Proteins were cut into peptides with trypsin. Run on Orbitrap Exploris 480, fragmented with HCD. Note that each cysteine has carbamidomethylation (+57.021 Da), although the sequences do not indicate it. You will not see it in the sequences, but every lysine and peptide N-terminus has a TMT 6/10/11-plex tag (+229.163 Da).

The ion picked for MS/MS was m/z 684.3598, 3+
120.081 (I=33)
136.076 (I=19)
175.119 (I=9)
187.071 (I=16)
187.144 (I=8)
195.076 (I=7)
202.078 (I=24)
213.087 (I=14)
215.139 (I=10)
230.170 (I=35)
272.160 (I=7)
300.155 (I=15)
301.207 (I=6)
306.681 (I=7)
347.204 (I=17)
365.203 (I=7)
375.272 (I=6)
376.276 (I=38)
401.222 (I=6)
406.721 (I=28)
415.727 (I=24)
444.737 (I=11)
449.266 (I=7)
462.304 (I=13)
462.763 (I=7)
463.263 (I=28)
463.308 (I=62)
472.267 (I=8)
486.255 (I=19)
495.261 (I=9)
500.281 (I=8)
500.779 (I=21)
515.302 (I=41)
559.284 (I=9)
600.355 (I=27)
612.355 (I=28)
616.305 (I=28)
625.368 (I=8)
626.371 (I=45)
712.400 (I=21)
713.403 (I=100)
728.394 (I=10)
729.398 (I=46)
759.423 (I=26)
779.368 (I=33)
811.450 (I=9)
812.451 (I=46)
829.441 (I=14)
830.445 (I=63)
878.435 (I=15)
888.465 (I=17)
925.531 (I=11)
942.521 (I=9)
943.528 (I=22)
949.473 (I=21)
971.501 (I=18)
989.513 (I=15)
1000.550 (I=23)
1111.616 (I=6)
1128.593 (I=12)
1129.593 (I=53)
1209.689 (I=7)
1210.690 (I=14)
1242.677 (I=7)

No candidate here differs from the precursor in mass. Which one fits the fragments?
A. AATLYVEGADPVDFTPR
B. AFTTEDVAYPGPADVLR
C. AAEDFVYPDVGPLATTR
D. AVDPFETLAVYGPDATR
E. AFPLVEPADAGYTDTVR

D fits best. The number of matched b and y ions is 2 for A, 2 for B, 3 for C, 13 for D and 2 for E.

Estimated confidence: near certain
Assignments: 175.119 -> y1, 347.204 -> y3, 559.284 -> y5, 616.305 -> y6, 779.368 -> y7, 878.435 -> y8, 949.473 -> y9, 301.207 -> b1, 515.302 -> b3, 612.355 -> b4, 759.423 -> b5, 888.465 -> b6, 989.513 -> b7, 971.501 -> b7-H2O, 120.081 -> F immonium, 136.076 -> Y immonium, 230.170 -> intact tag